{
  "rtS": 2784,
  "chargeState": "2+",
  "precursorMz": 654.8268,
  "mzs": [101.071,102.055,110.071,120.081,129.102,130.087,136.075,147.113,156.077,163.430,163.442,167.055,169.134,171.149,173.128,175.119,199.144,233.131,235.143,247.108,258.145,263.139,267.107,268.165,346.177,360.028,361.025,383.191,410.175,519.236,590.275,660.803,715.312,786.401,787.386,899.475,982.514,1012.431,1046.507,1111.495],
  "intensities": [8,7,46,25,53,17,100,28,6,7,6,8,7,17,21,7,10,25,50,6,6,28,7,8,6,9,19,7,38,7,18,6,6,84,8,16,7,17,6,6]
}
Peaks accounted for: 147.11 y1 | 519.24 y4 | 590.28 y5 | 786.40 y7 | 899.48 y8 | 1046.51 y9 | 263.14 b2 | 410.18 b3 | 129.10 y1-H2O | 130.09 y1-NH3 | 258.15 y2-H2O | 982.51 y9-CH4SO | 346.18 b3-CH4SO | 235.14 a2 | 247.11 internal VM[Oxidation] | 268.17 internal PVA | 383.19 internal PVAD | 101.07 imm Q | 102.06 imm E | 136.08 imm Y
Rank 1: YVM[Oxidation]LPVADQEK (0.99)
Modifications: oxidation on M3
Calculated mass: 1307.6431 Da
Mass error: -3.1 ppm
Matched intensity: 66%
Bond coverage: 6 of 10
Observed mass: 1307.639 Da

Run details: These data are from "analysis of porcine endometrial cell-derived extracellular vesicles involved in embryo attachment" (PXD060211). Organism(s): Sus scrofa domesticus. Conditions of this sample: strain: primary endometrial cells; material: extracellular vesicles from cell culture medium; medium: DMEM without fetal bovine serum. The proteins were cleaved with trypsin. Instrument | Q Exactive.